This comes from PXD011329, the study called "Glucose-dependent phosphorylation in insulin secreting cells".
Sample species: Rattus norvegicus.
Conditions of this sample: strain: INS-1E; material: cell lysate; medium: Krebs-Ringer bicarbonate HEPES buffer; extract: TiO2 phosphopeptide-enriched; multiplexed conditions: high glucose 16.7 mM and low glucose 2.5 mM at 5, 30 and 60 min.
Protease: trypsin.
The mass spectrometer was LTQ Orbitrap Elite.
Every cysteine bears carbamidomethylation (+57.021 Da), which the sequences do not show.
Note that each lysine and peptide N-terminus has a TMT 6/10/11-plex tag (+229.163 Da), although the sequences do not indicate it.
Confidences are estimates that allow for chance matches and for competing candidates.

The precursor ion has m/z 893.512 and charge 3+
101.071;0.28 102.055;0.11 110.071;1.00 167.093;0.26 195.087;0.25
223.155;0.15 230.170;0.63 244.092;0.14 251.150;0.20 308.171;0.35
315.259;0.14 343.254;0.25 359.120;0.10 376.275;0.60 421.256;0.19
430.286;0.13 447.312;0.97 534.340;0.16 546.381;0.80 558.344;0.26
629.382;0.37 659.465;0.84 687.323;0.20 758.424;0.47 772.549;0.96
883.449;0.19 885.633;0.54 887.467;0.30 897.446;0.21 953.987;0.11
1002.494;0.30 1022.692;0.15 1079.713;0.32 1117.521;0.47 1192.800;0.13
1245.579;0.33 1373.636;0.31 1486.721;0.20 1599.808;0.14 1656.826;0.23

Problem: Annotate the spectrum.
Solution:
m/z 101.071: Imm-Q
m/z 102.055: Imm-E
m/z 110.071: Imm-H
m/z 167.093: int(GH-CO)
m/z 195.087: int(GH)
m/z 223.155: int(HL-CO)
m/z 230.170: cleaved tag
m/z 244.092: int(DQ)
m/z 251.150: int(HL)
m/z 308.171: int(LGH)
m/z 315.259: a1
m/z 343.254: b1
m/z 359.120: int(DDQ)
m/z 376.275: y1
m/z 421.256: int(LLGH)
m/z 430.286: b2
m/z 447.312: y2
m/z 546.381: y3
m/z 558.344: b3
m/z 629.382: b4
m/z 659.465: y4
m/z 758.424: b5
m/z 772.549: y5
m/z 885.633: y6
m/z 887.467: b6
m/z 897.446: b14(2+)
m/z 953.987: b15(2+)
m/z 1002.494: b7
m/z 1022.692: y7
m/z 1079.713: y8
m/z 1117.521: b8
m/z 1192.800: y9
m/z 1245.579: b9
m/z 1373.636: b10
m/z 1486.721: b11
m/z 1599.808: b12
m/z 1656.826: b13

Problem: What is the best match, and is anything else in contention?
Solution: ISQAEEDDQQLLGHLLLVAK
Estimated probability: 99%
Runners-up: none found

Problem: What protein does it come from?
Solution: Histidine triad nucleotide binding protein 2 (Hint2, D4AB01), residues 126 to 145.

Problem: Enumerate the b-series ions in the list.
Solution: b1, b2, b3, b4, b5, b6, b7, b8, b9, b10, b11, b12, b13, b14 and b15.

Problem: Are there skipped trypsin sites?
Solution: Zero missed sites.

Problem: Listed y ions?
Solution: y1, y2, y3, y4, y5, y6, y7, y8 and y9.